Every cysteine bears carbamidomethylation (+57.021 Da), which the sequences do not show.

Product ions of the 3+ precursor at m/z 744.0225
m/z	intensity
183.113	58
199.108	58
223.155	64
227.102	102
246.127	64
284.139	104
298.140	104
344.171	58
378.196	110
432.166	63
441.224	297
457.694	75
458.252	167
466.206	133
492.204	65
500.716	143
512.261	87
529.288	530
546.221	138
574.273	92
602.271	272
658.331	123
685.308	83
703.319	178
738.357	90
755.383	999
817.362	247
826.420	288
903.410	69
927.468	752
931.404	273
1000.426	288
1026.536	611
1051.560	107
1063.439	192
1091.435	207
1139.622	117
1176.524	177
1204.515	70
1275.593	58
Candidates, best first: {"CRDGLTNNCIVTAPEAPWR": "very strong"}
Modifications: only the fixed ones; Formula: C93H148N30O30S2; Precursor mass error: +1.7 ppm; Explained intensity: 88%; Bond coverage: 13 of 18; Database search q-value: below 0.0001; Source protein: Flagellum targeting protein kharon1 (LMXM_36_5850, E9AU20); Position in protein: 168-186; Species: Leishmania mexicana; Residues whose order the peaks leave open: C1-D3, G4-L5, P17-R19
Assigned peaks: {"int PE-CO": 199.108, "int PE": 227.102, "int PW": 284.139, "int APE": 298.140, "y2-NH3": 344.171, "y6++": 378.196, "b3": 432.166, "y3-NH3": 441.224, "b8-NH3++": 457.694, "y3": 458.252, "b8++": 466.206, "y4-NH3": 512.261, "y4": 529.288, "b9++": 546.221, "a5": 574.273, "b5": 602.271, "y5": 658.331, "b6-H2O": 685.308, "b6": 703.319, "y6": 755.383, "b7": 817.362, "y7": 826.420, "a8": 903.410, "y8": 927.468, "b8": 931.404, "y9": 1026.536, "a9": 1063.439, "b9": 1091.435, "y10": 1139.622, "a10": 1176.524, "b10": 1204.515}

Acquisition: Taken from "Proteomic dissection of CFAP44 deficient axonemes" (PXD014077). The sample analysed here came from Leishmania mexicana MHOM/GT/2001/U1103. Recorded for this sample: strain: MHOM/GT/2001/U1103 Cas9 T7; material: flagellar skeletons (axonemes) of promastigotes; genotype: parental (Cas9 T7); extract: detergent- and salt-insoluble flagellar skeleton fraction. Proteins were subjected to digestion with trypsin. Acquired on Q Exactive with HCD.